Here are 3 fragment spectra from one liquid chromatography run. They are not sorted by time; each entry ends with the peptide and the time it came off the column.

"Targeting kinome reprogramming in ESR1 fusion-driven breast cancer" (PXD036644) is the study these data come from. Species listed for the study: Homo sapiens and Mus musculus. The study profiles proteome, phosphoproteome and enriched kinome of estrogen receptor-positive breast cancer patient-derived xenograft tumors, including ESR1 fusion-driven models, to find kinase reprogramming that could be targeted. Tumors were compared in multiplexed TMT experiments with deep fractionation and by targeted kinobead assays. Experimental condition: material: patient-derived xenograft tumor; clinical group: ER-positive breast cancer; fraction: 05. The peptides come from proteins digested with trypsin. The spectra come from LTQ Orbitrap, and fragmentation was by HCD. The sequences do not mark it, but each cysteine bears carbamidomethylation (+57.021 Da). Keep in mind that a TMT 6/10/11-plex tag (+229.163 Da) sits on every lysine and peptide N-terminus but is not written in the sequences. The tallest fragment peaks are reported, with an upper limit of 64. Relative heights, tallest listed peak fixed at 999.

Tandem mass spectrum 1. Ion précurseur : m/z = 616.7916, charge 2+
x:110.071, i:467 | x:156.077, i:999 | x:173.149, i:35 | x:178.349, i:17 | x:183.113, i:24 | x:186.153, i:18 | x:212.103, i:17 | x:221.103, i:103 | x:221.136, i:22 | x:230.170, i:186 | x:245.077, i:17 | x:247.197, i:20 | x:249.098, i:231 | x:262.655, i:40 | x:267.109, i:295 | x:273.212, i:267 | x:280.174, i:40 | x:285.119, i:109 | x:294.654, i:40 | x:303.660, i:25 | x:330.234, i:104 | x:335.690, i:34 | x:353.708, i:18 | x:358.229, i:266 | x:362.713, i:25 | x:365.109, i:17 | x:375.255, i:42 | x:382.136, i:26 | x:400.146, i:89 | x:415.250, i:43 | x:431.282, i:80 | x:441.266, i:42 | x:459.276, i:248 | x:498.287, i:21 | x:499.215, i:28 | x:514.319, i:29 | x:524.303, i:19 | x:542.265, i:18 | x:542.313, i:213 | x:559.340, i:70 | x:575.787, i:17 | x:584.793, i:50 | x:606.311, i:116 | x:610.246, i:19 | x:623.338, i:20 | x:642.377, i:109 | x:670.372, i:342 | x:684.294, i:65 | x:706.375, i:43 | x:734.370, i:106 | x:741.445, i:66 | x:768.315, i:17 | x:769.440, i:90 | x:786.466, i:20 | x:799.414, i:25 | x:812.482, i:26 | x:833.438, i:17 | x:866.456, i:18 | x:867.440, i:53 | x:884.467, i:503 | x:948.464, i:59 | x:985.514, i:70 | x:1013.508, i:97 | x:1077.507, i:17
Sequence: QTM[Oxidation]QVDEH
Estimated probability: 99%
Next best: n/a
Interpreted peaks: H immonium at 110.07 | y1 at 156.08 | whole tag at 230.17 | int(DE) at 245.08 | y2-H2O at 267.11 | y2 at 285.12 | a1 at 330.23 | b1 at 358.23 | y3-H2O at 382.14 | y3 at 400.15 | a2 at 431.28 | b2-H2O at 441.27 | b2 at 459.28 | y4 at 499.22 | b3-CH4SO at 542.31 | parent-CH4SO 2+ at 584.79 | b3 at 606.31 | y5-NH3 at 610.25 | b4-CH4SO at 670.37 | a4 at 706.38 | b4 at 734.37 | b5-CH4SO at 769.44 | b5 at 833.44 | b6-CH4SO at 884.47 | b6 at 948.46 | b7-CH4SO at 1013.51 | b7 at 1077.51
RT (min): 22.0

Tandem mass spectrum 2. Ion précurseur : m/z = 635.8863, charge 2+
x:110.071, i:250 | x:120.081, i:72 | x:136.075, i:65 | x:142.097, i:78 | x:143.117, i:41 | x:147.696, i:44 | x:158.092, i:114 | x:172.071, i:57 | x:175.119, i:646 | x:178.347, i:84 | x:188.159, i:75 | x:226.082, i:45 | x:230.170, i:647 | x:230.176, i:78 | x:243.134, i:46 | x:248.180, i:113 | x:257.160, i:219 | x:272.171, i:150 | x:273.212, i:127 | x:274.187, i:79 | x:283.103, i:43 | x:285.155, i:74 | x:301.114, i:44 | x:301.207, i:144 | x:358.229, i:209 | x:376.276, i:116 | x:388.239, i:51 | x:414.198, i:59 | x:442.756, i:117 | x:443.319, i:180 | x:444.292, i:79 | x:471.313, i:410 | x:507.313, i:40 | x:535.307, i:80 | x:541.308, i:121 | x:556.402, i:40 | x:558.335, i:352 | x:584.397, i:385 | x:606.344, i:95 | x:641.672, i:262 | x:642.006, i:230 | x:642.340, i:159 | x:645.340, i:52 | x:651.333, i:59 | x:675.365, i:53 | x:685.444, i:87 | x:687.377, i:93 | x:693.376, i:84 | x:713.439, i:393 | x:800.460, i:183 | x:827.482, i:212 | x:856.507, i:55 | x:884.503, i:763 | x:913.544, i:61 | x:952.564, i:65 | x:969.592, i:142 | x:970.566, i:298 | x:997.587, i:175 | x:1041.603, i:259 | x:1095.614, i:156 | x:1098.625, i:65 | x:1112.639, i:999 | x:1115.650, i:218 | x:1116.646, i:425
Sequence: AGILENGIVR
Estimated probability: 99%
Next best: n/a
Interpreted peaks: y1-NH3 at 158.09 | int(NG) at 172.07 | y1 at 175.12 | whole tag at 230.17 | int(LE) at 243.13 | y2-NH3 at 257.16 | a1 at 273.21 | y2 at 274.19 | int(ENG-H2O) at 283.10 | int(NGI) at 285.16 | int(ENG) at 301.11 | b1 at 301.21 | b2 at 358.23 | int(LENG) at 414.20 | a3 at 443.32 | y4 at 444.29 | b3 at 471.31 | y5-NH3 at 541.31 | a4 at 556.40 | y5 at 558.34 | b4 at 584.40 | a5 at 685.44 | y6 at 687.38 | b5 at 713.44 | y7 at 800.46 | b6 at 827.48 | a7 at 856.51 | b7 at 884.50 | y8 at 913.54 | y9-H2O at 952.56 | a8 at 969.59 | y9 at 970.57 | b8 at 997.59
RT (min): 56.2

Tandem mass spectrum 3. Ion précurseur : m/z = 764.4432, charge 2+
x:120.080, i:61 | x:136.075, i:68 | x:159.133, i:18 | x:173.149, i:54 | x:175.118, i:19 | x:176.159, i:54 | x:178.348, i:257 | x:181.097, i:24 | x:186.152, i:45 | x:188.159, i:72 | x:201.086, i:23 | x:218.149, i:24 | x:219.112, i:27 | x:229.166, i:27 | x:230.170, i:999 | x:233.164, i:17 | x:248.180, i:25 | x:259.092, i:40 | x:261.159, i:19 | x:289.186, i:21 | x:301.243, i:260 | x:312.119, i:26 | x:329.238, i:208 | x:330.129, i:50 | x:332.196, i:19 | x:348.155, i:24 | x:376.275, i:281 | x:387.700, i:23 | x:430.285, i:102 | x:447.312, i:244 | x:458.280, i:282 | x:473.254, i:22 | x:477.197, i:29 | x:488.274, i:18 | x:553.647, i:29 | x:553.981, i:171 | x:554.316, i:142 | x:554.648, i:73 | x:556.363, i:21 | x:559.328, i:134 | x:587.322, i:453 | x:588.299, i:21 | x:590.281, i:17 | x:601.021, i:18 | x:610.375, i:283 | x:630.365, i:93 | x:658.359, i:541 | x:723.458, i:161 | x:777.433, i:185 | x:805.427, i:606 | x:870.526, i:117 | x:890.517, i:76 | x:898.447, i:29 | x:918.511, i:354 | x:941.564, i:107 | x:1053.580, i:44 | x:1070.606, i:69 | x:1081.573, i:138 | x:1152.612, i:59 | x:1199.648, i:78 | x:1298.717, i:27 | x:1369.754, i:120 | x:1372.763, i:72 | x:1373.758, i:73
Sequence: VEEAFLYAK
Estimated probability: 99%
Next best: n/a
Interpreted peaks: F immonium at 120.08 | Y immonium at 136.08 | int(EA) at 201.09 | int(AF) at 219.11 | whole tag at 230.17 | int(FL-CO) at 233.16 | int(EE) at 259.09 | int(FL) at 261.16 | a1 at 301.24 | int(EEA-H2O) at 312.12 | b1 at 329.24 | int(EEA) at 330.13 | int(AFL) at 332.20 | int(EAF) at 348.16 | y1 at 376.28 | a2 at 430.29 | y2 at 447.31 | b2 at 458.28 | int(EEAF) at 477.20 | a3 at 559.33 | b3 at 587.32 | y3 at 610.38 | a4 at 630.37 | b4 at 658.36 | y4 at 723.46 | a5 at 777.43 | b5 at 805.43 | y5 at 870.53 | a6 at 890.52 | b6 at 918.51 | y6 at 941.56 | y7-NH3 at 1053.58 | y7 at 1070.61 | b7 at 1081.57 | b8 at 1152.61 | y8 at 1199.65
RT (min): 74.2